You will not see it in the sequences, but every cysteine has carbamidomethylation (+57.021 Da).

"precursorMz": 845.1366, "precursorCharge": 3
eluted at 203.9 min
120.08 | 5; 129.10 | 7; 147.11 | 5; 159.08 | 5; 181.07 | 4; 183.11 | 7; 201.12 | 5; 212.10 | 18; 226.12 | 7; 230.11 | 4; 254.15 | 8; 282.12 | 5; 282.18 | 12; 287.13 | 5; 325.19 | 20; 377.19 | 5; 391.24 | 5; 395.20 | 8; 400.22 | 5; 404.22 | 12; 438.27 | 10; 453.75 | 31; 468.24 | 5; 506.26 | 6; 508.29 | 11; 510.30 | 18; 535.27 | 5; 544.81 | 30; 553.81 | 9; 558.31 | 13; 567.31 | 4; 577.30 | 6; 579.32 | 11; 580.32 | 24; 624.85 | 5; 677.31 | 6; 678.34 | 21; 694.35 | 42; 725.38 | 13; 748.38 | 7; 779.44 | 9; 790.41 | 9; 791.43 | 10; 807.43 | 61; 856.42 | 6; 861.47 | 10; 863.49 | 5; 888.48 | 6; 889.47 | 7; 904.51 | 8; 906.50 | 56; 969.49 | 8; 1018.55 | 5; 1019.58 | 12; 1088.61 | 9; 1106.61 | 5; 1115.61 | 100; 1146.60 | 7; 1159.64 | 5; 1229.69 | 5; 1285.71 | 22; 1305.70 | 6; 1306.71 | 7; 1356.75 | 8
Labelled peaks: y1 +K at 147.11; y3 +MI at 391.24; y4 +D at 506.26; y5 +A at 577.30; y6 +T at 678.34; y7 +I at 791.43; y8 +L at 904.51; y9 +N at 1018.55; y10 +P at 1115.61; y10^2 at 558.31; y12 +GI at 1285.71; y13 +A at 1356.75; b1 +[Carbamyl]-H at 181.07; b2 +T at 282.12; b3 +I at 395.20; b4 +L at 508.29; b5 +A at 579.32; b6 +D at 694.35; b7 +I at 807.43; b7^2 at 404.22; b8 +V at 906.50; b8^2 at 453.75; b9 +I at 1019.58; b9^2 at 510.30; b10 +S at 1106.61; b10^2 at 553.81; b12^2 +AA at 624.85; y1-H2O at 129.10; b3-H2O at 377.19; b10-H2O at 1088.61; b10-H2O^2 at 544.81; b11-H2O at 1159.64; b11-H2O^2 at 580.32; a7 at 779.44; internal SA at 159.08; internal IS-H2O at 183.11; internal IS at 201.12; internal PN at 212.10; internal SAA at 230.11; internal SAAG at 287.13; internal IPN at 325.19; internal IPNL at 438.27
Best candidate: [Carbamyl]-HTILADIVISAAGIPNLITADMIK
Reliability: high
Not ruled out: none
Molecular formula: C113H193N29O34S; Mass error: -4.2 ppm; Explained intensity: 81%; Bonds covered: 21 of 23; Protein: Bifunctional methylenetetrahydrofolate dehydrogenase/cyclohydrolase, mitochondrial (MTHFD2, P13995); Neutral mass: 2532.388 Da; Order not fixed by the main ion series: G13-I14, M22-I23

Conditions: The biological source of the sample is Homo sapiens. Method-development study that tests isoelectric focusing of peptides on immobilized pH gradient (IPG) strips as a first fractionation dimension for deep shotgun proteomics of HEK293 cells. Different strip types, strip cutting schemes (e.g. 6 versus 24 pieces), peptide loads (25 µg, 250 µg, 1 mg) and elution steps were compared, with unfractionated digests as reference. Experimental condition: run type: fraction series; strain: HEK293; material: cells; dose: 1 mg peptide; fraction: 01. Proteins were subjected to digestion with trypsin. Tandem mass spectra were obtained by HCD.